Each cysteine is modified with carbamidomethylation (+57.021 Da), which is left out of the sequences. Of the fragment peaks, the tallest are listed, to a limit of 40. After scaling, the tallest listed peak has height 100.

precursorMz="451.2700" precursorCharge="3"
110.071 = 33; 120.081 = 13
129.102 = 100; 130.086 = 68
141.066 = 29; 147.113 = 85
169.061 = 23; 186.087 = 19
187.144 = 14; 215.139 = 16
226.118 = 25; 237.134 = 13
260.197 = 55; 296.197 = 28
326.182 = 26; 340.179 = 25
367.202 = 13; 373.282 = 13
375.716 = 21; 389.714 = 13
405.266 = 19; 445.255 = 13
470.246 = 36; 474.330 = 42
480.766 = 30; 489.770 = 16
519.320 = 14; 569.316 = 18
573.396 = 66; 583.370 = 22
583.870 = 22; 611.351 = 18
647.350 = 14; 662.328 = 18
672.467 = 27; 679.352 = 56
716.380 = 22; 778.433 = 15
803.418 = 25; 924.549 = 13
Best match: ANKLDHVVTIIK picked at isotope +1
Probability correct: 90%
PTMs: none
Calculated monoisotopic mass: 1349.8031 Da
Matched intensity: 72%
Bond coverage: 10 of 11
Assignments:
110.071 = 33 H immonium; 120.081 = 13 n/a
129.102 = 100 y1-H2O; 130.086 = 68 y1-NH3
141.066 = 29 n/a; 147.113 = 85 y1
169.061 = 23 b2-NH3; 186.087 = 19 b2
187.144 = 14 y3++; 215.139 = 16 TI internal
226.118 = 25 n/a; 237.134 = 13 HV internal
260.197 = 55 y2; 296.197 = 28 n/a
326.182 = 26 n/a; 340.179 = 25 b6++
367.202 = 13 n/a; 373.282 = 13 y3
375.716 = 21 n/a; 389.714 = 13 b7++
405.266 = 19 y7++; 445.255 = 13 n/a
470.246 = 36 n/a; 474.330 = 42 y4
480.766 = 30 b9-H2O++; 489.770 = 16 b9++
519.320 = 14 y9++; 569.316 = 18 n/a
573.396 = 66 y5; 583.370 = 22 y10++
583.870 = 22 y10++ isotope; 611.351 = 18 n/a
647.350 = 14 n/a; 662.328 = 18 b6-NH3
672.467 = 27 y6; 679.352 = 56 b6
716.380 = 22 n/a; 778.433 = 15 n/a
803.418 = 25 n/a; 924.549 = 13 y8
Probably co-isolated: PSFVHASR (2+, m/z 450.74): y4 470.246, y5 569.316, y6 716.380, y7 803.418

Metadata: Taxonomy: Homo sapiens. Enzyme: trypsin. Which fragmentation method? HCD.